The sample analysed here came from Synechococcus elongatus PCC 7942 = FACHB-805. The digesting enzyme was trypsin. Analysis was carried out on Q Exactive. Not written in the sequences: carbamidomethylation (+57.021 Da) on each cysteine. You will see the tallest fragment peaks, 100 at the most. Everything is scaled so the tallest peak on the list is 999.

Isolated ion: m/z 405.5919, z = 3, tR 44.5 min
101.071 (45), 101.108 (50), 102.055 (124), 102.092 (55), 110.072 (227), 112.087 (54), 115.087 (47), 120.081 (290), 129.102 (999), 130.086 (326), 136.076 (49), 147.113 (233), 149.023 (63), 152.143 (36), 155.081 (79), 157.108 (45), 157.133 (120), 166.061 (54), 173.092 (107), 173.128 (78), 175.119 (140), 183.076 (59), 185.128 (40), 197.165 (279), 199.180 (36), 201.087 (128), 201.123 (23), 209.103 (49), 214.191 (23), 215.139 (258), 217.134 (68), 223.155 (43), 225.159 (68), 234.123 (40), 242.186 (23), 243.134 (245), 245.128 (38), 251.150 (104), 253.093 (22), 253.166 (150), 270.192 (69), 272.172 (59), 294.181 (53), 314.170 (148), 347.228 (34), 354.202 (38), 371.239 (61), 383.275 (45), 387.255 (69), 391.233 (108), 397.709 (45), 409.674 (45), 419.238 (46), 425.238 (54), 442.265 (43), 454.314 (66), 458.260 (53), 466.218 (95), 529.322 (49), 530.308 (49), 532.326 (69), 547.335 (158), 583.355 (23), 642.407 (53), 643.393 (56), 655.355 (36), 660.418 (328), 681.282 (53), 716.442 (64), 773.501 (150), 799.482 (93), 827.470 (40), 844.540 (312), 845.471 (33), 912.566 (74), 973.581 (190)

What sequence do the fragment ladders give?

The precursor is at m/z 405.5919, its charge is 3+, and its neutral mass is 1213.754 Da.

y ions read from the C-terminal end; the starting point is water plus a proton (19.018):
y1 147.113: +128.095 = K
y2 294.181: +147.068 = F
y3 391.233: +97.052 = P
y4 547.335: +156.102 = R
y5 660.418: +113.083 = L/I
y6 773.501: +113.083 = L/I
y7 844.540: +71.039 = A
y8 973.581: +129.041 = E
The whole peptide (MH+) lies 241.18 above the last y ion, matching a gap (could be K + L/I, in either order)

b series, N-terminal residue first, counted from a proton (1.007):
b2 242.186: +241.179 = a gap (could be K + L/I, in either order)
b4 442.265: +200.079 = a gap (could be A + E, in either order)

Result: (241.179 Da)EALLRPFK, incomplete where a mass is shown. L is written for L/I.

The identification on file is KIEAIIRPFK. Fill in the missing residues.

241.179 Da is KI, whose residues add up to 241.179.
Peptide mass: 1213.755 Da (calculated).

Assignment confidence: 99%
Peak assignments: [(101.108, "a1"), (102.055, "immonium E"), (112.087, "immonium R-NH3"), (120.081, "immonium F"), (129.102, "y1-H2O"), (130.086, "y1-NH3"), (147.113, "y1"), (214.191, "a2"), (225.159, "b2-NH3"), (242.186, "b2"), (294.181, "y2"), (314.170, "int. IEA"), (354.202, "b3-NH3"), (383.275, "int. IIR"), (387.255, "y6^2+"), (391.233, "y3"), (425.238, "b4-NH3"), (442.265, "b4"), (454.314, "int. AIIR"), (529.322, "y4-H2O"), (530.308, "y4-NH3"), (547.335, "y4"), (643.393, "y5-NH3"), (660.418, "y5"), (773.501, "y6"), (844.540, "y7"), (973.581, "y8")]